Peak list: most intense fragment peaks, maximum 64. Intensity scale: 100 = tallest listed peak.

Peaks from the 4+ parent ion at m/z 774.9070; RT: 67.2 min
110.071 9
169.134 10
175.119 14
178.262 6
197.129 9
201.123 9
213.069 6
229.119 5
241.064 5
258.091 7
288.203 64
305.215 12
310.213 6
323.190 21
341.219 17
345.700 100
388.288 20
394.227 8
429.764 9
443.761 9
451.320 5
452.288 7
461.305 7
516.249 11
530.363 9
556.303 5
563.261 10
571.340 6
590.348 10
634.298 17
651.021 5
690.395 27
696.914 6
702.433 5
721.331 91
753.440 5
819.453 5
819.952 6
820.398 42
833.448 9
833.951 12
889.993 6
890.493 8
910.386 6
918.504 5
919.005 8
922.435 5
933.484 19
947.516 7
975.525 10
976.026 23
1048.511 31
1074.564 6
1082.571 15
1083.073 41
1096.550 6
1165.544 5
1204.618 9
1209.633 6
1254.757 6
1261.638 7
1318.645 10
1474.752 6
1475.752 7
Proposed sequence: C(cam)PK(tmtpro)PVIAAIHGGC(cam)IGGGVDLVSAC(cam)DIR (confidence 0.99)
Elemental formula: C126[13C]7H223N37[15N]2O39S3; Mass error: -0.5 ppm; Cleavages seen: 19 of 26; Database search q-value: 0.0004; Source protein: Delta(3,5)-Delta(2,4)-dienoyl-CoA isomerase, mitochondrial (Ech1, O35459); Taxon: Mus musculus
Fragment ions:
imm(H): 110.071
int. PV-CO: 169.134
y1: 175.119
int. PV: 197.129
int. DL-CO: 201.123
int. DL: 229.119
b2: 258.091
y2: 288.203
intact tag: 305.215
int. PVI: 310.213
b3++: 345.700
b4++: 394.227
b5++: 443.761
int. PVIAA: 452.288
y9-NH3++: 516.249
int. PK(tmtpro): 530.363
y4: 563.261
b8++: 571.340
y5: 634.298
b3: 690.395
y6: 721.331
b12++: 753.440
y7: 820.398
b13++: 833.448
b13++ 13C: 833.951
b14++: 889.993
b14++ 13C: 890.493
b15++: 918.504
b15++ 13C: 919.005
y8: 933.484
b17++: 975.525
y9: 1048.511
b19++: 1082.571
b9: 1254.757
y13: 1318.645

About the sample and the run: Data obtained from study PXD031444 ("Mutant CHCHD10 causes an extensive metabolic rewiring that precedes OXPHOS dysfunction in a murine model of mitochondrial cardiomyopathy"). This one is from Mus musculus. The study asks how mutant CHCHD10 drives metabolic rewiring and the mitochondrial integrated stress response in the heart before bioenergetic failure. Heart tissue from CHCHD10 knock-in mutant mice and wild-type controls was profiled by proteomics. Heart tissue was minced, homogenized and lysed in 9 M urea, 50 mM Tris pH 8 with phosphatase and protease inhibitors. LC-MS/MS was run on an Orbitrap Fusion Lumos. Recorded for this sample: material: heart. Digested with trypsin. For these measurements the instrument was Orbitrap Fusion Lumos and fragmentation was done by HCD.